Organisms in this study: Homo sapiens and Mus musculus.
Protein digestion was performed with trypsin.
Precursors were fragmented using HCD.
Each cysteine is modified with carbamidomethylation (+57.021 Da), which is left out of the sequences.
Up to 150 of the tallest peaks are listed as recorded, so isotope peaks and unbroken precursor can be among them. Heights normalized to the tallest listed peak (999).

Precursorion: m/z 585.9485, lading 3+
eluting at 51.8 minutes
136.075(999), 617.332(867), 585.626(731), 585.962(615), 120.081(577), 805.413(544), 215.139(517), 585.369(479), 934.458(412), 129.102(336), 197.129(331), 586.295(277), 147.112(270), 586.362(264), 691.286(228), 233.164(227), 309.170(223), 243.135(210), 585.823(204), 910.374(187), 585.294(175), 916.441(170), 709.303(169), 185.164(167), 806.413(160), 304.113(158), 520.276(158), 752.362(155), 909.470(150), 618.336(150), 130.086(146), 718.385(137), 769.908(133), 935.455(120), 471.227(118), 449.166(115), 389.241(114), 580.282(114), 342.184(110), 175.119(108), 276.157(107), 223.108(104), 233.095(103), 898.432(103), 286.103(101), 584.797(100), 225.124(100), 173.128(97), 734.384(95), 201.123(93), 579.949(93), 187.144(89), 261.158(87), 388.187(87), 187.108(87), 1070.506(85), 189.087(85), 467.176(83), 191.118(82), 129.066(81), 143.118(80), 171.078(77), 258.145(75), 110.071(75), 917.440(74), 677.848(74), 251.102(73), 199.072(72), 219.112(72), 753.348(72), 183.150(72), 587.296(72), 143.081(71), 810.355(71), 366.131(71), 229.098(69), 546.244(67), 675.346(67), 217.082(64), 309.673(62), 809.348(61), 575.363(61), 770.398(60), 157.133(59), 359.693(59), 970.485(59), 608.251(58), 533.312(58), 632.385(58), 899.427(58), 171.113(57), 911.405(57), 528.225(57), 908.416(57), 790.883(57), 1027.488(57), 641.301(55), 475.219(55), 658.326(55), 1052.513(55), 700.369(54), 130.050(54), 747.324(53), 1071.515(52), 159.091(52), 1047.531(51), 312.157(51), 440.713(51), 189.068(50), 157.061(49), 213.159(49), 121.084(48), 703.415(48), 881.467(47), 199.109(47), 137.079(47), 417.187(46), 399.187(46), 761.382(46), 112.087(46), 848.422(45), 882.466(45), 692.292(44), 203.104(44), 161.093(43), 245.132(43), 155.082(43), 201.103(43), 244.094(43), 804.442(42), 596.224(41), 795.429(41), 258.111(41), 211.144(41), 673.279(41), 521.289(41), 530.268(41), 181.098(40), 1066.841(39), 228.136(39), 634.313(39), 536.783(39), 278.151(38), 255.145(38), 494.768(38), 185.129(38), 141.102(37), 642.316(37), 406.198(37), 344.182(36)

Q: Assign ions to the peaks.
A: 147.11: y1 +K | 276.16: y2 +E | 389.24: y3 +L | 520.28: y4 +M | 617.33: y5 +P | 309.17: y5^2+ | 718.39: y6 +T | 359.69: y6^2+ | 805.41: y7 +S | 934.46: y8 +E | 1047.53: y9 +L | 243.14: b2 +EI | 406.20: b3 +Y | 608.25: b5 +SD | 709.30: b6 +T | 129.10: y1-18 | 130.09: y1-17 | 258.15: y2-18 | 700.37: y6-18 | 916.44: y8-18 | 225.12: b2-18 | 388.19: b3-18 | 475.22: b4-18 | 691.29: b6-18 | 215.14: a2 | 579.95: prec-18^3+ | 580.28: prec-17^3+ | 161.09: int(ST-28) | 171.08: int(ST-18) | 171.11: int(TP-28) | 181.10: int(TP-18) | 189.09: int(ST) | 199.07: int(DT-18) | 199.11: int(TP) | 201.10: int(PM-28) | 217.08: int(DT) | 223.11: int(YS-28) | 229.10: int(PM) | 245.13: int(ML) | 251.10: int(YS) | 286.10: int(SDT-18) | 304.11: int(SDT) | 342.18: int(PML) | 344.18: int(TLE) | 366.13: int(YSD) | 467.18: int(YSDT) | 471.23: int(PMLE) | 136.08: Imm-Y | 137.08: Imm-Y iso1 | 309.67: y5^2+ iso1 | 618.34: y5 iso1 | 692.29: b6-18 iso1 | 806.41: y7 iso1 | 917.44: y8-18 iso1 | 935.46: y8 iso1

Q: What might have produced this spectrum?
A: EIYSDTLESTPMLEK
Reliability: 99%

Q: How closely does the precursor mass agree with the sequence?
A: By calculation the m/z is 585.9501, which means an error of -2.7 ppm.

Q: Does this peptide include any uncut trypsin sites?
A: No, none.

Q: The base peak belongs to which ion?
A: For m/z 136.075, the assignment is Imm-Y: the immonium ion of tyrosine.

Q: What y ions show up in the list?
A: y1, y2, y3, y4, y5, y6, y7, y8 and y9.